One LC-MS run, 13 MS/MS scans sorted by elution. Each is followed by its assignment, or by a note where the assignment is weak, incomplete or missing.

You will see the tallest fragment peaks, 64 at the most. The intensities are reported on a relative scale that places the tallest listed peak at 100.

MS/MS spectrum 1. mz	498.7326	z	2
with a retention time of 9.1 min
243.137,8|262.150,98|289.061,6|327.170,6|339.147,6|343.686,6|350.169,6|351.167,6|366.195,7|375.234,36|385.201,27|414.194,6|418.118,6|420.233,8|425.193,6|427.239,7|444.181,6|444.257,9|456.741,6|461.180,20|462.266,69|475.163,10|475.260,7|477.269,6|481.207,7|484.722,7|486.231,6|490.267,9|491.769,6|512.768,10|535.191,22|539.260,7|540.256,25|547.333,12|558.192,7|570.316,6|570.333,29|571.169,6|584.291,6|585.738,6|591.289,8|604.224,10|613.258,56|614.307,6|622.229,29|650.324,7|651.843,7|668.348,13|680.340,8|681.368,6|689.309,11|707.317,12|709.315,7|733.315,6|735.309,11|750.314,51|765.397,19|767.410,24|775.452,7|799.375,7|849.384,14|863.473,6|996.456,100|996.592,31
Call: FVHC(triox)SLSR (90%)
Precursor error: +1.2 ppm
Share of listed intensity explained: 54%
Protein: CTP synthase (pyrG, B2ULX0)
Order not fixed by the main ion series: S7-R8
Assignments: 996.46 (p) | 262.15 (y(2)) | 462.27 (y(4)) | 613.26 (y(5)) | 750.31 (y(6)) | 375.23 (y(3)) | 622.23 (b(5)) | 535.19 (b(4)) | 849.38 (y(7)) | 707.32 (a(6)) | 735.31 (b(6)) | 604.22 (b(5)-H2O) | 444.26 (y(4)-H2O) | 366.20 (b(3)-H2O) | 289.06 (internal HC(triox)) | 425.19 (y(7)^2+)

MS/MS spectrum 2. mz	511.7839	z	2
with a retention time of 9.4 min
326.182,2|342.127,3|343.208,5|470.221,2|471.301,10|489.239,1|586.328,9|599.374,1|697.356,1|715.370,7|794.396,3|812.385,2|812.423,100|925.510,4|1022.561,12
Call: PIPEDKPAR (99%)
Precursor error: -2.3 ppm
Share of listed intensity explained: 96%
Protein: RNA helicase (Amuc_0452, B2UNH8)
Order not fixed by the main ion series: P7-R9
Assignments: 812.42 (y(7)) | 1022.56 (p) | 471.30 (y(4)) | 586.33 (y(5)) | 715.37 (y(6)) | 343.21 (y(3)) | 925.51 (y(8)) | 342.13 (internal PED) | 470.22 (internal PEDK) | 326.18 (y(3)-NH3) | 697.36 (y(6)-H2O)

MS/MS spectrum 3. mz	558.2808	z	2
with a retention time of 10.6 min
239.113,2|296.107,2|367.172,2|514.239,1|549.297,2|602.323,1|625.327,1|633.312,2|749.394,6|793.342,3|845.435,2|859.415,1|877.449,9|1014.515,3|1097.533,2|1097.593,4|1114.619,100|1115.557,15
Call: THQFQAEVR (99%)
Precursor error: -4.4 ppm
Share of listed intensity explained: 25%
Protein: Chaperone protein HtpG (htpG, B2UP42)
Order not fixed by the main ion series: Q5-R9
Assignments: 1115.56 (p) | 877.45 (y(7)) | 749.39 (y(6)) | 1014.52 (y(8)) | 239.11 (b(2)) | 367.17 (b(3)) | 602.32 (y(5)) | 514.24 (b(4))

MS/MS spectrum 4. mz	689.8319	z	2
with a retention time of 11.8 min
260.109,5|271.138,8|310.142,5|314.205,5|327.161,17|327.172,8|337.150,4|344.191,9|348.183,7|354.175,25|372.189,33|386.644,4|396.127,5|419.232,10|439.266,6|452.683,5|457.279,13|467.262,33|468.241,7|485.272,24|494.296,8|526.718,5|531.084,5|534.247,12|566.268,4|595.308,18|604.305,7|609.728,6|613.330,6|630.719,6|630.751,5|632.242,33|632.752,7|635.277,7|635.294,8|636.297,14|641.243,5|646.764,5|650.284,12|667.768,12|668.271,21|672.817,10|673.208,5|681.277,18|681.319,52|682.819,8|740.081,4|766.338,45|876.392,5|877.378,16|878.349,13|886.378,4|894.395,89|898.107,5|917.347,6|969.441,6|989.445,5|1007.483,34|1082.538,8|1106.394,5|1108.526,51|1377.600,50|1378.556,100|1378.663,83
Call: GNVTIQMTDASNK (99%)
Precursor error: -4.8 ppm
Share of listed intensity explained: 57%
Protein: Outer membrane autotransporter barrel domain protein (Amuc_0687, B2UPY9)
Order not fixed by the main ion series: G1-N2, S11-K13
Assignments: 894.40 (y(8)) | 1378.66 (p) | 681.32 (p-NH3^2+) | 1108.53 (y(10)) | 766.34 (y(7)) | 1007.48 (y(9)) | 372.19 (b(4)) | 467.26 (b(5)-H2O) | 354.18 (b(4)-H2O) | 485.27 (b(5)) | 595.31 (b(6)-H2O) | 877.38 (y(8)-NH3) | 457.28 (a(5)) | 534.25 (y(5)) | 419.23 (y(4)) | 344.19 (a(4)) | 271.14 (b(3)) | 635.29 (y(6)) | 348.18 (y(3)) | 468.24 (b(5)-NH3) | 604.31 (y(11)^2+) | 613.33 (b(6)) | 314.21 (internal VTI) | 876.39 (y(8)-H2O)

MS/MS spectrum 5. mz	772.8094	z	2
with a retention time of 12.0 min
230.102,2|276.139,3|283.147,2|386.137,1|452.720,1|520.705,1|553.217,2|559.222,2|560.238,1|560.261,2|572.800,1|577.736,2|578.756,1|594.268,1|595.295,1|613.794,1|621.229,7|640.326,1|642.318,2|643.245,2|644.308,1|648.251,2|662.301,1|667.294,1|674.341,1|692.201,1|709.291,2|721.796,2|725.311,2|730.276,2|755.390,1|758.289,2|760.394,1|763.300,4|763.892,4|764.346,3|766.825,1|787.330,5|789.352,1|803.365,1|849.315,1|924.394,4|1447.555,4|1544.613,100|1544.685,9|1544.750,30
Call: PYMNDHPMHC(cam)SR (55%)
Assignments: 1544.61 (p) | 621.23 (b(5)) | 787.33 (y(6)) | 1447.56 (y(11)) | 924.39 (y(7)) | 758.29 (b(6)) | 553.22 (b(9)-H2O^2+)

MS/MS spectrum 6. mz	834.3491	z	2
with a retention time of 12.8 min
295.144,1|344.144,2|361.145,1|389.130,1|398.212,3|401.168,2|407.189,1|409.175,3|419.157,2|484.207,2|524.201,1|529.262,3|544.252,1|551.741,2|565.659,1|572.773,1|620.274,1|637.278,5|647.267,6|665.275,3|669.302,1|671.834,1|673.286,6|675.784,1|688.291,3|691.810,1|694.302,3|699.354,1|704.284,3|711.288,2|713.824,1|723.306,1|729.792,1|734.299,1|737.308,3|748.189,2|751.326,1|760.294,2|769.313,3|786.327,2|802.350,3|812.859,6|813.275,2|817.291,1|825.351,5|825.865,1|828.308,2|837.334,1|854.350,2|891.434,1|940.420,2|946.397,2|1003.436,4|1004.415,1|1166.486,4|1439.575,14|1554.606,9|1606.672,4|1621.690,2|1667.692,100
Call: IDN(deam)GTYGIC(cam)EM(ox)SYK (99%)
Precursor error: -1.1 ppm
Share of listed intensity explained: 71%
Protein: Transcriptional regulator, TraR/DksA family (Amuc_0096, B2ULP7)
Order not fixed by the main ion series: I8-C9, M11-K14
Assignments: 1667.69 (p) | 1439.58 (y(12)) | 1554.61 (y(13)) | 673.29 (y(5)) | 647.27 (b(6)-H2O) | 825.35 (p-H2O^2+) | 637.28 (a(6)) | 1166.49 (y(9)) | 1003.44 (y(8)) | 802.35 (p-CH4SO^2+) | 769.31 (y(6)-CH4SO) | 665.28 (b(6)) | 704.28 (b(7)-H2O) | 946.40 (y(7)) | 711.29 (y(12)-H2O^2+) | 484.21 (b(5)-H2O) | 401.17 (b(4)) | 344.14 (b(3)) | 389.13 (internal DN(deam)GT) | 544.25 (y(4))

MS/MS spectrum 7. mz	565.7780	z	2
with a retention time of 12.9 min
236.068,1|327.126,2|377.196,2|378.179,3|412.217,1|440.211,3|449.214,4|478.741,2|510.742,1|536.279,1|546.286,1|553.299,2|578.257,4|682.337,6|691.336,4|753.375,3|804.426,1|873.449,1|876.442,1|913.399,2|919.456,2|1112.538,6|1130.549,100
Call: QT(-h2o)DLLEAC(cam)AK (85%)
Precursor error: -2.0 ppm
Share of listed intensity explained: 90%
Protein: 3-deoxy-8-phosphooctulonate synthase (Amuc_0676, B2UPX8)
Order not fixed by the main ion series: Q1-T2, A9-K10
Assignments: 1130.55 (p) | 682.34 (b(6)) | 449.21 (y(4)) | 691.34 (y(6)) | 578.26 (y(5)) | 753.38 (b(7)) | 440.21 (b(4)) | 378.18 (y(3)) | 919.46 (y(8)) | 913.40 (b(8)) | 553.30 (b(5)) | 327.13 (b(3)) | 804.43 (y(7)) | 412.22 (a(4))

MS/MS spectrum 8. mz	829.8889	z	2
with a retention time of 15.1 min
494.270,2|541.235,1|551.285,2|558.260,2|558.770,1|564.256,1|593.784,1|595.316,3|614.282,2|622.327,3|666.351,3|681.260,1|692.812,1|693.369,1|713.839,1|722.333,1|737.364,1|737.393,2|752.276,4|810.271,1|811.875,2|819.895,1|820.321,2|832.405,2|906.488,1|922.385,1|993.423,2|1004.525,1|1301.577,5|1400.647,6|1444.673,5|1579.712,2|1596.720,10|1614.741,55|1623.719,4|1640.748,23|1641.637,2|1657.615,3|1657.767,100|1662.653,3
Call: VDVDANNGLAATYGVR plus an aluminium ion in place of three protons (+23.958 Da), site not determined (40%)
Assignments: 1444.67 (y(14)) | 752.28 (b(7)) | 595.32 (y(5)) | 666.35 (y(6)) | 737.39 (y(7)) | 993.42 (b(10)) | 494.27 (y(4)) | 922.39 (b(9)) | 713.84 (y(14)-H2O^2+) | 1004.53 (y(10)-NH3)

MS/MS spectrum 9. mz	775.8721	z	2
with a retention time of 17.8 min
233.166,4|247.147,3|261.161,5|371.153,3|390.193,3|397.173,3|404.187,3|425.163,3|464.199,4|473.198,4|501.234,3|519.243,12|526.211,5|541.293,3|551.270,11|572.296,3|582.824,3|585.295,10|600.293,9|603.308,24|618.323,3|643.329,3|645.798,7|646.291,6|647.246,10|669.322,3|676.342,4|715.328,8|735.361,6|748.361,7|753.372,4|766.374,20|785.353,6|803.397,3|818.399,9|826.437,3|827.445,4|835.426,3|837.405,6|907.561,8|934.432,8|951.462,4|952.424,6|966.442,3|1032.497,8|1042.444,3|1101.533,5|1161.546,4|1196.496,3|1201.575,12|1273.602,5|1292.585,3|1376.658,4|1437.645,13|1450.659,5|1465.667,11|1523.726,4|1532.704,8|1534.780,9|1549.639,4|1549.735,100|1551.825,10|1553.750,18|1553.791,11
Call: none found

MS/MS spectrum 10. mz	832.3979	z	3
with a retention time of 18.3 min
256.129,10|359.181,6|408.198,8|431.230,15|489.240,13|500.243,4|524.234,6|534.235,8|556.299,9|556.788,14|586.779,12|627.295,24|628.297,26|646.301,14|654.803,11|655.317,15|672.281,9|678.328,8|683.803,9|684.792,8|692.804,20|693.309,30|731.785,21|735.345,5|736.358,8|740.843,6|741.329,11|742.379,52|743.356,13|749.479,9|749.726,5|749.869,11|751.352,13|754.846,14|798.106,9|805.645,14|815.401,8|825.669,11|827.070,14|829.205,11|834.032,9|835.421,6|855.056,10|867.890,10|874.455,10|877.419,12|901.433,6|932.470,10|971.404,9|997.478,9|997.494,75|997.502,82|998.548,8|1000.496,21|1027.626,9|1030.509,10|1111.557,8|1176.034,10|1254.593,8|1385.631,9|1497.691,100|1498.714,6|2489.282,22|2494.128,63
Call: EALDKYN(deam)AAYNMLPSAPINDQR (25%); or EALDKYNAAYN(deam)MLPSAPINDQR (5%)
Positional isomers that this scan does not fully resolve.
Assignments (first sequence): 997.50 (y(9)) | 742.38 (y(6)) | 693.31 (b(12)^2+) | 628.30 (y(5)-NH3) | 751.35 (y(13)-NH3^2+) | 489.24 (b(9)^2+) | 877.42 (b(16)^2+) | 741.33 (b(13)-NH3^2+) | 1030.51 (b(19)-H2O^2+) | 256.13 (internal PSA) | 1385.63 (b(12)) | 1254.59 (b(11)) | 678.33 (y(12)^2+) | 684.79 (b(12)-NH3^2+) | 740.84 (b(13)-H2O^2+) | 1498.71 (b(13))

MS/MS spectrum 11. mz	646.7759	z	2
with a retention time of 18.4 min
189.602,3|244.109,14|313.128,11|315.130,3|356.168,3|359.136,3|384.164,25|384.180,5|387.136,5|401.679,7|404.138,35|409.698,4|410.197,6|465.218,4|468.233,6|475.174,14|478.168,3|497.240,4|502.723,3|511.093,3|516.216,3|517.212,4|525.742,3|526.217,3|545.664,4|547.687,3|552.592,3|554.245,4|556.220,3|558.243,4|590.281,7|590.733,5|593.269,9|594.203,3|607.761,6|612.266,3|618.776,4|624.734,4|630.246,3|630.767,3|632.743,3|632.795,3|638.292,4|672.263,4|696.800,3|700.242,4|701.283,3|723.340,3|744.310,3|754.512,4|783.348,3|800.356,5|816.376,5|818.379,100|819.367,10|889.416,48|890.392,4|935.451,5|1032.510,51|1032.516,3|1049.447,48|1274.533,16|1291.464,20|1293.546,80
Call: GWC(cam)APQQGTC(cam)K (99%)
Precursor error: -5.0 ppm
Share of listed intensity explained: 41%
Protein: NIF system FeS cluster assembly NifU N-terminal domain-containing protein (Amuc_1902, B2UNK0)
Order not fixed by the main ion series: G1-W2, P5-Q6, Q7-K11
Assignments: 818.38 (y(7)) | 889.42 (y(8)) | 1049.45 (y(9)) | 404.14 (b(3)) | 244.11 (b(2)) | 475.17 (b(4)) | 593.27 (y(5)) | 409.70 (y(7)^2+) | 516.22 (y(9)-H2O^2+)

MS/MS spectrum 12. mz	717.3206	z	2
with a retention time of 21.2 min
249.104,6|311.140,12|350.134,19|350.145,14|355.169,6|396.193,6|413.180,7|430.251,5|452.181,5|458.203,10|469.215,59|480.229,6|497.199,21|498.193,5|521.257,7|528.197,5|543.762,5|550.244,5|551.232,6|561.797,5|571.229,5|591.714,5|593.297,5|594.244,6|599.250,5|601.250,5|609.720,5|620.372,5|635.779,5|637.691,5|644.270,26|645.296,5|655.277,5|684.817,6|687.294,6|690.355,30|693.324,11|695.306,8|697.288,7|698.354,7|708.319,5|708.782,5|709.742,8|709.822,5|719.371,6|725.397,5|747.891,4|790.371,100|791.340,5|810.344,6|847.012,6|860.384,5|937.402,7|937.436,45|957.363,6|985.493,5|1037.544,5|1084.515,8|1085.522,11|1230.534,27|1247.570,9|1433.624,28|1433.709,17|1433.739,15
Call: GEYFFPVDW(diox)NK (85%)
Precursor error: -2.3 ppm
Share of listed intensity explained: 56%
Protein: Glycoside hydrolase family 2 sugar binding (Amuc_0290, B2UMS6)
Order not fixed by the main ion series: G1-E2, D8-K11
Assignments: 790.37 (y(6)) | 469.22 (y(7)^2+) | 937.44 (y(7)) | 1433.62 (p) | 1230.53 (y(9)-NH3) | 644.27 (b(5)) | 497.20 (b(4)) | 350.13 (b(3)) | 311.14 (internal YF) | 1085.52 (y(8) 13C) | 693.32 (y(5)) | 458.20 (internal YFF) | 1247.57 (y(9)) | 1084.52 (y(8)) | 937.40 (b(8)-H2O) | 594.24 (y(4)) | 708.32 (p-H2O^2+)

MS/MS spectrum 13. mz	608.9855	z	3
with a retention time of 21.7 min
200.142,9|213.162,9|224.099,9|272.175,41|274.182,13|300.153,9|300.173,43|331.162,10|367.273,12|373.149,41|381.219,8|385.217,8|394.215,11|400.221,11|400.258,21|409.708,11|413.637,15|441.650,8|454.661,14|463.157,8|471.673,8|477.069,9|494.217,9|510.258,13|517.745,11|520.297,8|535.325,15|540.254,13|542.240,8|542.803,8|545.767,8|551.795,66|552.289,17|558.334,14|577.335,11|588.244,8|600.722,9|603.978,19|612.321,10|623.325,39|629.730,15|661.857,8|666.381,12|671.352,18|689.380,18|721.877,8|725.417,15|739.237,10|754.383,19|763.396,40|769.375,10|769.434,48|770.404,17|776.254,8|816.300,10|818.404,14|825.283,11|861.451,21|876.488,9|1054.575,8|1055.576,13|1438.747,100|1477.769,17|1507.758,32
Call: WLSPMGVN(deam)GIPHAFAVK (75%)
Assignments: 1438.75 (y(14)) | 769.43 (y(7)) | 300.17 (b(2)) | 272.18 (a(2)) | 763.40 (y(15)^2+) | 1507.76 (y(15)-H2O) | 754.38 (y(15)-H2O^2+) | 671.35 (y(13)^2+) | 535.33 (y(5)) | 385.22 (y(7)^2+) | 1054.58 (y(10))

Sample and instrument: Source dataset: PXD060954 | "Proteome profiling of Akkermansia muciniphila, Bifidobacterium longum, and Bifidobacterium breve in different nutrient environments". Sampled organism(s): Akkermansia muciniphila ATCC BAA-835. Cell pellets lysed in 8 M urea, reduced, FASP alkylation and trypsin digestion, C18 ZipTip desalting; nanoElute C18 (25 cm Aurora) separation on a timsTOF Pro in positive DDA-PASEF mode; spectral counting (NSAF) quantification. Sample details: strain: ATCC BAA-835; treatment: monoculture; medium: BHI base medium; material: cell pellet; time: 24 h. The enzyme used for digestion was trypsin. Acquisition instrument: timsTOF Pro.